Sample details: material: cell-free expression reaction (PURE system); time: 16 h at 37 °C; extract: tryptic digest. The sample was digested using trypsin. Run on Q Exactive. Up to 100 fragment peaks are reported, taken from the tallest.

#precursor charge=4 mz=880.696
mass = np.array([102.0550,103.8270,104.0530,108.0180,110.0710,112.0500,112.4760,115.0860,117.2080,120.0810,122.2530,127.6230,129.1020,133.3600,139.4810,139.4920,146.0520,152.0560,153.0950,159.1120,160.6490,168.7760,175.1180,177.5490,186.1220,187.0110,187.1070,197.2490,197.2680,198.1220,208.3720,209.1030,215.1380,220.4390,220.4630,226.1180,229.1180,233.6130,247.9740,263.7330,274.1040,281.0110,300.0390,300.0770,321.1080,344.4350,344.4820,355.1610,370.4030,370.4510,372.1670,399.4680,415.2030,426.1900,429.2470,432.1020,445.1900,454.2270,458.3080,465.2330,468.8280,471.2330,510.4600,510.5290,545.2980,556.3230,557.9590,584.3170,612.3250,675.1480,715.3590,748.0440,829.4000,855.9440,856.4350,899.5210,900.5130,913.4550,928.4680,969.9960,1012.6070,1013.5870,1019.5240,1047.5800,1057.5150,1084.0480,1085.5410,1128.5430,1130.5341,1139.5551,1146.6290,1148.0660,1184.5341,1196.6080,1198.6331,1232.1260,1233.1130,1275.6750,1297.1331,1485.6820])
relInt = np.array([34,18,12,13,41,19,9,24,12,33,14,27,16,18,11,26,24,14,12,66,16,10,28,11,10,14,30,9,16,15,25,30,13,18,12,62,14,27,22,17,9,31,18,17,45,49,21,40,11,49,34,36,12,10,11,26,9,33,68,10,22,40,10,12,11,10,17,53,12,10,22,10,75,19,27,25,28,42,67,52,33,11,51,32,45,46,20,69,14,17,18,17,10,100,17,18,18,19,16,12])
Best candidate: AHYVLMNVEAPQEVIDELETTFRFNDAVIR (near certain)
Modified residues: none; Elemental formula: C157H243N41O49S; Calculated monoisotopic mass: 3518.7504 Da; Bond coverage: 16 of 29; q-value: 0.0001; Stretches of unproven order: A1-H2, P11-Q12, E17-D26, A27-I29
Assigned peaks: imm E at 102.0550; imm M at 104.0530; imm H at 110.0710; imm F at 120.0810; y1 at 175.1180; b2 at 209.1030; int. PQE at 355.1610; b3 at 372.1670; b7^2+ at 415.2030; int. PQEV at 454.2270; y4 at 458.3080; b4 at 471.2330; a5 at 556.3230; b5 at 584.3170; b6 at 715.3590; b7 at 829.4000; y14^2+ at 855.9440; y15^2+ at 913.4550; b8 at 928.4680; y16^2+ at 969.9960; y17^2+ at 1019.5240; b9 at 1057.5150; y18^2+ at 1084.0480; b10 at 1128.5430; y19-17^2+ at 1139.5551; y20^2+ at 1196.6080; y21^2+ at 1232.1260